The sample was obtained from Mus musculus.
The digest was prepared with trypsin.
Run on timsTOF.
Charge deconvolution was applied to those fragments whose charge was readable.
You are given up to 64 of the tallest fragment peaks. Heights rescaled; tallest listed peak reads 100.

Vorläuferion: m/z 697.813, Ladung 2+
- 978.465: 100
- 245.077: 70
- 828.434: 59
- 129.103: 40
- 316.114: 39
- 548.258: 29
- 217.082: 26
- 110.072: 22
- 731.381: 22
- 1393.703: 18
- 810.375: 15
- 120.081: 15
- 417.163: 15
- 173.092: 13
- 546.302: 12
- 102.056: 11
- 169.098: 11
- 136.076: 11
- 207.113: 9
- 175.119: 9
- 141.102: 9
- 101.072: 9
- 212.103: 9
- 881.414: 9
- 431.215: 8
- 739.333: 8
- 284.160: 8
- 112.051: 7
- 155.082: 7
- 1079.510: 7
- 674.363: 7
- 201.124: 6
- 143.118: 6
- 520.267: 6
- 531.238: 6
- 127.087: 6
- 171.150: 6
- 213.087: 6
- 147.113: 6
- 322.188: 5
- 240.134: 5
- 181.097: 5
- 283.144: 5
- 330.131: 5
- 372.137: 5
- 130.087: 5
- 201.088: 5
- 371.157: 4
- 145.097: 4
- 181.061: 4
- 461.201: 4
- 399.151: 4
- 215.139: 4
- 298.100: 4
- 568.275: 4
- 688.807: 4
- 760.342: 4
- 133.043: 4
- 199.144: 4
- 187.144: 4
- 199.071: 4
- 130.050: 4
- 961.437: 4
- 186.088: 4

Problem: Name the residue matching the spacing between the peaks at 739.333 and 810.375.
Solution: It works out to 71.042, which fits alanine (A) (residue mass 71.037).

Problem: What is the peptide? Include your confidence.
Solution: DEATPAAGNHPDSL - near certain, 99%

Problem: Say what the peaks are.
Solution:
| m/z | ion |
|---|---|
| 431.215 | y4 |
| 568.275 | y5 |
| 739.333 | y7 |
| 810.375 | y8 |
| 881.414 | y9 |
| 978.465 | y10 |
| 1079.510 | y11 |
| 245.077 | b2 |
| 316.114 | b3 |
| 417.163 | b4 |
| 531.238 | b11 2+ |
| 201.124 | y2-H2O |
| 961.437 | y10-NH3 |
| 298.100 | b3-H2O |
| 399.151 | b4-H2O |
| 217.082 | a2 |
| 688.807 | precursor-H2O 2+ |
| 141.102 | PA-CO internal |
| 145.097 | AT-CO internal |
| 155.082 | AT-H2O internal |
| 169.098 | PA internal |
| 173.092 | AT internal |
| 201.088 | EA internal |
| 213.087 | PD internal |
| 240.134 | PAA internal |
| 548.258 | PAAGNH internal |
| 102.056 | immonium E |
| 110.072 | immonium H |

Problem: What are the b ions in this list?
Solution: b2, b3, b4 and b11.

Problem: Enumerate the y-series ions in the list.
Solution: y4, y5, y7, y8, y9, y10 and y11.

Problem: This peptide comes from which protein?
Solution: Torsin-1A-interacting protein 1 (Tor1aip1, Q921T2), residues 260 to 273.